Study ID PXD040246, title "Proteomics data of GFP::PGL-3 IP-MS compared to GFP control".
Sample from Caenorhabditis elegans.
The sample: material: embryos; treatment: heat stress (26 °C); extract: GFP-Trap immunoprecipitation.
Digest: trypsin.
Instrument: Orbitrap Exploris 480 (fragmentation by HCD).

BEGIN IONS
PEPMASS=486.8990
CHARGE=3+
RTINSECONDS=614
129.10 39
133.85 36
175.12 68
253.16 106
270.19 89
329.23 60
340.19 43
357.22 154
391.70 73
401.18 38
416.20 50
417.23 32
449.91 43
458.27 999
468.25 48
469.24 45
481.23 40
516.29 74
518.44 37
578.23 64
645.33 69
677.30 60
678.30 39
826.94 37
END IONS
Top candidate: (pyro)-QTHNNVHEVNQR - confident, 99%
Modified residues: cyclisation to pyroglutamate on the N-terminus; Precursor error: -0.6 ppm; Matched intensity: 21%; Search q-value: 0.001; Source protein: COP9/Signalosome and eIF3 complex-shared subunit 1 (cif-1, Q94261); Location: 375-386; Measured neutral mass: 1457.675 Da
Marked peaks: 175.12: y1+, 391.70: y6++, 416.20: y10+++, 481.23: precursor-NH3+++, 516.29: y4+, 578.23: b5+, 645.33: y5+, 677.30: b6+